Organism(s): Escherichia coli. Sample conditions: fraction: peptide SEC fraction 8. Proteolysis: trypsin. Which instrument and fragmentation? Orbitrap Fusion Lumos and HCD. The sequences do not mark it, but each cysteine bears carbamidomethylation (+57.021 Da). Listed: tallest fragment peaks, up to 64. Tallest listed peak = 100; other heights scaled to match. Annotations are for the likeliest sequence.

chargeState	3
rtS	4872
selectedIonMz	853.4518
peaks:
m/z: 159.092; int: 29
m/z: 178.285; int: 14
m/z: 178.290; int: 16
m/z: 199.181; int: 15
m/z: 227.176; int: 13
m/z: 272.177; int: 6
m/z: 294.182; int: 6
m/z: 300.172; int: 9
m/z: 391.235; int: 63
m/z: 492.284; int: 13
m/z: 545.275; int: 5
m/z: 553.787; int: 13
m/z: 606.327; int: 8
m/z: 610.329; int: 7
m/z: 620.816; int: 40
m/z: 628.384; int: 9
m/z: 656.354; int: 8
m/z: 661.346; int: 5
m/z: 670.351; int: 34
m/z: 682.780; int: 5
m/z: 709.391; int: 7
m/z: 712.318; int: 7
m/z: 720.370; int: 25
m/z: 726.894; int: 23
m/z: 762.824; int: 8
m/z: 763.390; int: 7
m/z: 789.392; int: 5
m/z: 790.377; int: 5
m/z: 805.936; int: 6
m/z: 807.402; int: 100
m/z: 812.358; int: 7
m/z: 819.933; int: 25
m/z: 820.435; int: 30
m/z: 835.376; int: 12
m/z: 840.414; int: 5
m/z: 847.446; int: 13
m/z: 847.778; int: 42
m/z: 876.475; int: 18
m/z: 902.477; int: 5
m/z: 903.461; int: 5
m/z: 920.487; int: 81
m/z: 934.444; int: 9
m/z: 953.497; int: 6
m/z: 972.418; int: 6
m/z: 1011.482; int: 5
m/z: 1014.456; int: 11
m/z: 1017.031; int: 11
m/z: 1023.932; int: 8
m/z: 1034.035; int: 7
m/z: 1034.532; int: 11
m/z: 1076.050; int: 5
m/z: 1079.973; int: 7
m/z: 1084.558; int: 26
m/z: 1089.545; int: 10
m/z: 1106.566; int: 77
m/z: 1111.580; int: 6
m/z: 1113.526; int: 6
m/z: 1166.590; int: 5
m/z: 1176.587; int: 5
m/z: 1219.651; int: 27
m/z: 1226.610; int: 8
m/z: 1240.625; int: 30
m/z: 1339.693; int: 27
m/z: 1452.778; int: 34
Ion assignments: 807.40 y7 | 920.49 y8 | 1106.57 y9 | 391.24 y3 | 847.78 precursor-NH3^3 | 620.82 b11^2 | 670.35 b12^2 | 1452.78 b13 | 820.44 b14^2 13C | 1240.63 b11 | 159.09 Imm-W | 1339.69 b12 | 1219.65 y10 | 1084.56 b19^2 | 819.93 b14^2 | 720.37 y6 | 726.89 b13^2 | 876.48 b15^2 | 199.18 a2 | 492.28 y4 | 553.79 y9^2 | 227.18 b2 | 847.45 precursor-H2O^3 | 1034.53 b18^2 13C | 1089.55 y9-NH3 | 300.17 LW internal | 628.38 b5 | 606.33 y5 | 1034.04 b18^2 | 610.33 y10^2 | 272.18 LW-CO internal | 294.18 y2 | 1111.58 b10 | 1166.59 y20^2 | 903.46 y8-NH3 | 1076.05 b19-NH3^2 | 661.35 b12-H2O^2 | 545.28 y9-NH3^2 | 902.48 y8-H2O | 789.39 y7-H2O | 790.38 y7-NH3
Best match: LLSWKPAGEEEVLWLSNNTPFK
Assignment confidence: high
Mods: none | Molecular formula: C120H180N28O34 | Error: +4.6 ppm | Share of listed intensity explained: 83% | Bond coverage: 13 of 21 | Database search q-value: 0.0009 | Source protein: Putative glucose-6-phosphate 1-epimerase (yeaD, P39173) | Position in protein: 47-68 | Precursor neutral mass: 2557.334 Da | Cleavage: one end was not made by the enzyme | Order taken from the database: S3-K5, P6-E10, F21-K22